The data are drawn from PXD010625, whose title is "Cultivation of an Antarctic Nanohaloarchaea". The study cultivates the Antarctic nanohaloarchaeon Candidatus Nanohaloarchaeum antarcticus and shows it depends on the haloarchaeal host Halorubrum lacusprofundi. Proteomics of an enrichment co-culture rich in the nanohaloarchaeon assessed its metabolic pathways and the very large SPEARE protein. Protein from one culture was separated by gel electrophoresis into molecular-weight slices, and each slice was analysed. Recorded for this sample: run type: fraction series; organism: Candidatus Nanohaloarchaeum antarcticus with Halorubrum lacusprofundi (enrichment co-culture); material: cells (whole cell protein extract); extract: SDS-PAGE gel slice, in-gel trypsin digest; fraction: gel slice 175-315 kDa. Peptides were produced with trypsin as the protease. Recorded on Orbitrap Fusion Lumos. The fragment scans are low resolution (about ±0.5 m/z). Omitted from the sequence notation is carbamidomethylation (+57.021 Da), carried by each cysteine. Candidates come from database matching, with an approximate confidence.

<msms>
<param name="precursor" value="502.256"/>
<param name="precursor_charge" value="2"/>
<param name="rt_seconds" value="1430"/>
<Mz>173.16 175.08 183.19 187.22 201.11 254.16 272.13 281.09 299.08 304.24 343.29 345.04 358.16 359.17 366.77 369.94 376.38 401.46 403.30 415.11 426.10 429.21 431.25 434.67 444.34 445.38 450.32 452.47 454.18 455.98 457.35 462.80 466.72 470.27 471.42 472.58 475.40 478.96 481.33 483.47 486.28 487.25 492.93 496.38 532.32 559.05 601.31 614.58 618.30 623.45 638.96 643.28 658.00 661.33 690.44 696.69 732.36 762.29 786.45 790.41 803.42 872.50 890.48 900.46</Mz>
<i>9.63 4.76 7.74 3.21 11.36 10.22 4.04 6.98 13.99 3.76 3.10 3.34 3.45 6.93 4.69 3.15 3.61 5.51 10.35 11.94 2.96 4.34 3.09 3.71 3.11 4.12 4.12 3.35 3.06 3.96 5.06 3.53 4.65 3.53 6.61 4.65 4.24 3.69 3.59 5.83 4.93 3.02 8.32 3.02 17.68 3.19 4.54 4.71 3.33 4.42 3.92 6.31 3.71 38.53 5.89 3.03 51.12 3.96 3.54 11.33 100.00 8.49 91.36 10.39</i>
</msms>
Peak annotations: {"173.16": "a2", "175.08": "y1", "183.19": "b2-H2O", "201.11": "b2", "254.16": "b3-H2O", "272.13": "b3", "304.24": "y2", "343.29": "b4", "403.30": "y3", "454.18": "b5-H2O", "532.32": "y4", "601.31": "b6", "643.28": "y5-H2O", "661.33": "y5", "732.36": "y6", "786.45": "y7-NH3", "803.42": "y7", "872.50": "y8-H2O", "890.48": "y8"}
Putative peptide: LSAAEEVER [99%]
PTMs: none | Cleavages seen: 8 of 8 | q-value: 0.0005 | Residues the ladder does not order: none